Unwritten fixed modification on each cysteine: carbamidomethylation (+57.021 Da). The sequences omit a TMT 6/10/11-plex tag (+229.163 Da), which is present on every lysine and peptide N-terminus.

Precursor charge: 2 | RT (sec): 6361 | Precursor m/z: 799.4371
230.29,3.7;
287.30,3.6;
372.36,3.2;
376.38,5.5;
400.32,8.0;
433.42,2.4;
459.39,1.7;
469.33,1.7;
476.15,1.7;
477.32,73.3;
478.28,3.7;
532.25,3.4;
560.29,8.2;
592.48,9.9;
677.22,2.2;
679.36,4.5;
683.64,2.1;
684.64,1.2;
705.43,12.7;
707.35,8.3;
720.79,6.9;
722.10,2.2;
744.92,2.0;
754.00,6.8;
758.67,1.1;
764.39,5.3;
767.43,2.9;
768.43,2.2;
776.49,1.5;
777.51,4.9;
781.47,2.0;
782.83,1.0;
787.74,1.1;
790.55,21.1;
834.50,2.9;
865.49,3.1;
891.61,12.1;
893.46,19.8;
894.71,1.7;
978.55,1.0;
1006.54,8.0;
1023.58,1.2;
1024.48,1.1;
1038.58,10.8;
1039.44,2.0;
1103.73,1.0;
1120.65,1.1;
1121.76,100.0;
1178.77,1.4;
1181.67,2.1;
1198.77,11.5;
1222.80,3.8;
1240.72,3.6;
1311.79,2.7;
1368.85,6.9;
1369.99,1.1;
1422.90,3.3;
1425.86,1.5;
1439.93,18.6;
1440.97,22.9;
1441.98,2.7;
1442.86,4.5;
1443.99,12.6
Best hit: GLCFGEIDTK
Confidence: 0.99
Competing matches: n/a
Modified residues: only the fixed ones | Chemical formula: C65[13C]8H118N14[15N]2O21S | Precursor mass error: +0.6 ppm | Intensity explained: 72% | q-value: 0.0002 | From protein: Phospholipase B-like (PAPYR_3662, A0ABQ8UPQ3) | Measured neutral mass: 1596.860 Da
Identified fragments: 376.38 y1, 477.32 y2, 592.48 y3, 705.43 y4, 834.50 y5, 891.61 y6, 1038.58 y7, 1198.77 y8, 1311.79 y9, 287.30 b1, 400.32 b2, 560.29 b3, 707.35 b4, 764.39 b5, 893.46 b6, 1006.54 b7, 1121.76 b8, 1222.80 b9, 1181.67 y8-NH3, 372.36 a2, 532.25 a3, 679.36 a4, 865.49 a6, 790.55 precursor-H2O²⁺, 478.28 y2+i, 1039.44 y7+i

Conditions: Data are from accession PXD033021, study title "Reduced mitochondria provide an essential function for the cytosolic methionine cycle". Organism(s): Paratrimastix pyriformis. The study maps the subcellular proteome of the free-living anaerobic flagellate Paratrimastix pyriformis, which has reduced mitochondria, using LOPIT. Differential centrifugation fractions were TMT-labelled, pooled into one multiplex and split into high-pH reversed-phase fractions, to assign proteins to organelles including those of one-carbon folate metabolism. The peptides come from proteins digested with trypsin. Acquisition: CID on Orbitrap Fusion. The fragment scans are low resolution (about ±0.5 m/z).